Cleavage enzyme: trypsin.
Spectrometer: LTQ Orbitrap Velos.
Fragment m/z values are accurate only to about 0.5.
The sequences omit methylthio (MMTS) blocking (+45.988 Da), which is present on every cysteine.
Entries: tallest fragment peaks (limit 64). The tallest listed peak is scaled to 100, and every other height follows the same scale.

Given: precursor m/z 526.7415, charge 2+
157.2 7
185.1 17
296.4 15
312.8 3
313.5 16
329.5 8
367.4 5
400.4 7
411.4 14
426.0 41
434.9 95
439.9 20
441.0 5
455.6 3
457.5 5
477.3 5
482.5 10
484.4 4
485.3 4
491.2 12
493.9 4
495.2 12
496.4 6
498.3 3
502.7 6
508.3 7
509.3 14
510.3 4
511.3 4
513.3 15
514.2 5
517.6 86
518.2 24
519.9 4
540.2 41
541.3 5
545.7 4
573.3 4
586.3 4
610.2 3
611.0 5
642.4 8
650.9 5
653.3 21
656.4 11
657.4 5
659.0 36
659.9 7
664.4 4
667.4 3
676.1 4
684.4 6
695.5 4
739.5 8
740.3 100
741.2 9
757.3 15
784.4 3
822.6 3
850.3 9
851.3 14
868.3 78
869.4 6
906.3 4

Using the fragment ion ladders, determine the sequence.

The uncharged mass of the precursor at m/z 526.7415 (2+) is 1051.468 Da.

Reading the y ions from the C-terminus, with water plus a proton (19.018) as the start:
y 540.2: +521.2 = a gap, left open
y 653.3: +113.1 = L/I
y 740.3: +87.0 = S
y 868.3: +128.0 = K/Q
From the last y ion to the whole peptide (MH+): 184.2 = maybe A + L/I, or P + S; order not shown

For the b series, read from the N-terminus and start from a proton (1.007):
b2 185.1: +184.1 = maybe A + L/I, or P + S; order not shown
b4 400.4: +215.3 = maybe K/Q + S, or N + T; order not shown
b5 513.3: +112.9 = L/I
b6 642.4: +129.1 = E
b7 757.3: +114.9 = D
b8 906.3: +149.0 = C(+45.99)
Gap between the last b ion and the whole peptide (MH+, less water): 128.2 = K/Q

Sequence with mass gaps: <gap 184.1>(K/Q)SLEDC(K/Q). Each L may be isoleucine.

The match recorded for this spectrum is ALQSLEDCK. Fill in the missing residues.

184.1 Da is AL, whose residues add up to 184.121.
Calculated mass 1051.468 Da; observed 1051.468 Da.

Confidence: 0.99
Peak annotations: 157.2 = a2; 185.1 = b2; 400.4 = b4; 434.9 = y7 2+; 482.5 = y8-H2O 2+; 491.2 = y8 2+; 495.2 = b5-H2O; 513.3 = b5; 514.2 = b5 isotope; 517.6 = parent-H2O 2+; 540.2 = y4; 541.3 = y4 isotope; 642.4 = b6; 653.3 = y5; 740.3 = y6; 741.2 = y6 isotope; 757.3 = b7; 850.3 = y7-H2O; 851.3 = y7-NH3; 868.3 = y7; 869.4 = y7 isotope; 906.3 = b8